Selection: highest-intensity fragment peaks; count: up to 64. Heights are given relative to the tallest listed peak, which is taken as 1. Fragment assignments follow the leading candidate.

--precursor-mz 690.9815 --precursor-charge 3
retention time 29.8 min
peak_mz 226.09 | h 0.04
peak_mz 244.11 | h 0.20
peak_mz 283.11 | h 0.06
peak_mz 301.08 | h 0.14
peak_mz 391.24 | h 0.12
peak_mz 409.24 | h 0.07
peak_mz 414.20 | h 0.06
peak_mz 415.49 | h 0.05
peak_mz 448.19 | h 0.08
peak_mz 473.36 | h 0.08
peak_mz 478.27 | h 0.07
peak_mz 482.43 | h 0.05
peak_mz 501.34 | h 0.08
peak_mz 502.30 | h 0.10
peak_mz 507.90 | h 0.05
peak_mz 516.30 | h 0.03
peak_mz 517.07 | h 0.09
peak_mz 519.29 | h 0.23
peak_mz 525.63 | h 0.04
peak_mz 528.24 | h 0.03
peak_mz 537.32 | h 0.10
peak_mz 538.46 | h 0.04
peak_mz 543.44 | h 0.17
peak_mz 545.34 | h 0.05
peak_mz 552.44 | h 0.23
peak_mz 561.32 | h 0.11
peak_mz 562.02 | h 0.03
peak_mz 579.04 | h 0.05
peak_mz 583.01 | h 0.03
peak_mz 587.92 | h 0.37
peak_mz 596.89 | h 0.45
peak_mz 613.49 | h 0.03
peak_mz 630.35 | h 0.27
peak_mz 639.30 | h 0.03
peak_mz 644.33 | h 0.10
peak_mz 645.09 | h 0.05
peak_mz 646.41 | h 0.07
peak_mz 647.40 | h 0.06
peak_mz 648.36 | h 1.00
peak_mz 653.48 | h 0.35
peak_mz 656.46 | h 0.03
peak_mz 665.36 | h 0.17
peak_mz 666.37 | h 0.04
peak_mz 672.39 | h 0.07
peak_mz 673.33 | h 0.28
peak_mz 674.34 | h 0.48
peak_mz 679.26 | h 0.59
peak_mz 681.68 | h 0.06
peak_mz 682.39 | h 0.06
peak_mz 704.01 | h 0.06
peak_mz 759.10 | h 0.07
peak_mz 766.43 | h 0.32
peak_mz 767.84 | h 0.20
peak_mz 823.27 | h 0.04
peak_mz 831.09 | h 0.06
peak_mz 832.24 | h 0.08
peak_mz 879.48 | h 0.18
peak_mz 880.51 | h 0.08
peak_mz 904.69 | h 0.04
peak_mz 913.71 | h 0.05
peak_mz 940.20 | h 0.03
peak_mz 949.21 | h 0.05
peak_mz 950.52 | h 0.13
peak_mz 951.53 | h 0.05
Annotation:
y19+++ or y5-NH3: 648.36
b13++: 596.89
b13-H2O++: 587.92
b14++: 653.48
y6: 766.43
y4-H2O: 519.29
b12-H2O++: 552.44
b16++: 767.84
y7: 879.48
y5: 665.36
y8: 950.52
y3-H2O: 391.24
b12++: 561.32
b14-H2O++: 644.33
y4: 537.32
b10-H2O++: 473.36
y7 M+1: 880.51
y3: 409.24
y16++: 831.09
b15++: 704.01
y8 M+1: 951.53
y4 M+1: 538.46
y5 M+1: 666.37
Proposed sequence: ESGHGGGHEDSAALTQQYAR, 99%
Chemical formula: C84H127N29O33
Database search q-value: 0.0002
Species: Acidithiobacillus caldus
Order not shown by the fragments: E1-H4, G5-A12, Y18-R20

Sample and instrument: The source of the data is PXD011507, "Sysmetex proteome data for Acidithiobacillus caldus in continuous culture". Sample: Acidithiobacillus caldus. Sample details: strain: DSM 8584; genome: GCF_000175575.2; setting: axenic continuous culture, 38 °C; medium: Mackintosh basal salt medium with 5 mM potassium tetrathionate, pH 2.0. Proteins were digested with trypsin. Setup: LTQ Orbitrap Elite, CID. Low-resolution MS/MS; allow 0.5 m/z on fragment masses.